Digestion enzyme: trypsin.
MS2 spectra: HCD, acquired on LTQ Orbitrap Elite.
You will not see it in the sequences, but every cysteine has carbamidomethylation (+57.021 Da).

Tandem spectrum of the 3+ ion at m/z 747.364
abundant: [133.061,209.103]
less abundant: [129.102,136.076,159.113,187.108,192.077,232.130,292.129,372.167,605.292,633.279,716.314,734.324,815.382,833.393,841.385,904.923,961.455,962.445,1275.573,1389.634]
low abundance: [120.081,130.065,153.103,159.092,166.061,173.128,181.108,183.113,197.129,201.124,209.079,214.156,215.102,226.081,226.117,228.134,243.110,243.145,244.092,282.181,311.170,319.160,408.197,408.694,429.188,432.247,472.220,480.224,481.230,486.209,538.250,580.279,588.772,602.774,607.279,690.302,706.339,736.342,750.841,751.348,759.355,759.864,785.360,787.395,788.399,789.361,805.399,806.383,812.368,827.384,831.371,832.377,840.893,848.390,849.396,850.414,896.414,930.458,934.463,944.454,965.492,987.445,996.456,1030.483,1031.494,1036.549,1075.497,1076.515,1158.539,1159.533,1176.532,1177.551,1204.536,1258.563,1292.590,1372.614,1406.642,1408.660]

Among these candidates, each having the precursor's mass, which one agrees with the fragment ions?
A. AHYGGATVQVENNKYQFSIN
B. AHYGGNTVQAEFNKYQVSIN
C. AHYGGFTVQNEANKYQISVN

C; AHYGGFTVQNEANKYQISVN. Matched b and y ions by option: 5 for A, 12 for B and 23 for C.

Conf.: high, 99%
Marked peaks:
ion	m/z
y1	133.06
b2	209.10
b7	734.32
b7-H2O	716.31
b8	833.39
Y immonium	136.08
internal SV-CO	159.11
b9	961.46
b8-H2O	815.38
b3	372.17
y2	232.13
b6	633.28
internal SV	187.11
internal YQ	292.13
b16++	904.92
b12	1275.57
b13	1389.63
b11	1204.54
F immonium	120.08
b15-NH3++	832.38
b8-H2O++	408.20
b10	1075.50
a2	181.11
b5	486.21
a8	805.40
b15++	840.89
y3	319.16
internal NK	243.15
y2-NH3	215.10
b12-NH3	1258.56
b14-NH3++ isotope	751.35
internal QN	243.11
internal NE-H2O	226.08
b16-NH3++	896.41
internal VQ	228.13
internal NE	244.09
b11++	602.77
b4	429.19
b18-NH3++	996.46
internal TV	201.12
y19-NH3++	1076.52
b14-NH3++	750.84
b14++ isotope	759.86
y9	1036.55
b9++	481.23
internal TV-H2O	183.11
b14++	759.36
y6-NH3	706.34
internal TV-CO	173.13
y4	432.25
b9-H2O++	472.22
b10++	538.25